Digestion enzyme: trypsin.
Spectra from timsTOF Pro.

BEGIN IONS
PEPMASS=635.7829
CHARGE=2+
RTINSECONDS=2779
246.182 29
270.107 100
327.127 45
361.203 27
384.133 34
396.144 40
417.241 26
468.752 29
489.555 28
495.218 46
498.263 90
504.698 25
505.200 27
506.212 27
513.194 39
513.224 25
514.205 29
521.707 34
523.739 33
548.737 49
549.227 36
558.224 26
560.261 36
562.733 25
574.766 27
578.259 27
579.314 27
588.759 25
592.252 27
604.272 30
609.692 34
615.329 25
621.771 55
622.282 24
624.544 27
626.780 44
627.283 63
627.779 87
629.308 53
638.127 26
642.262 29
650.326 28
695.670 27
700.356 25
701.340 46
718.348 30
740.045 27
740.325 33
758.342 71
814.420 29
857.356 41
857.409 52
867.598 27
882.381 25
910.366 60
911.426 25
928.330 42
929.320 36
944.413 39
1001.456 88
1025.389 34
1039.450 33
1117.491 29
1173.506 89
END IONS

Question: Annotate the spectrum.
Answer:
* 246.182 = y2 +VK
* 361.203 = y3 +D
* 498.263 = y4 +H
* 629.308 = y5 +M
* 758.342 = y6 +E
* 857.409 = y7 +V
* 1001.456 = y9 +GS
* 1173.506 = y11 +GD
* 270.107 = b3 +PGD
* 327.127 = b4 +G
* 513.224 = b6 +SV
* 642.262 = b7 +E
* 910.366 = b9 +MH
* 1025.389 = b10 +D
* 513.194 = b10^2+
* 562.733 = b11^2+ +V
* 740.325 = y6-H2O
* 578.259 = y11-H2O^2+
* 396.144 = b5-H2O
* 495.218 = b6-H2O
* 626.780 = prec-H2O^2+
* 627.283 = prec-NH3^2+
* 384.133 = internal-MHD
* 627.779 = prec-NH3^2+ isotope

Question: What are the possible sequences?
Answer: PGDGSVEMHDVK - near certain, 99%

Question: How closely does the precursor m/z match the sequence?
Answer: The expected m/z is 635.7903, making the error -11.6 ppm.

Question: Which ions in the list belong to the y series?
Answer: y2, y3, y4, y5, y6, y7, y9 and y11.

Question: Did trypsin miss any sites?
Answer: None present.

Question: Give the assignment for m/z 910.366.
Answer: The ion at m/z 910.366 is b9, corresponding to the first 9 residues (PGDGSVEMH), charge 1+.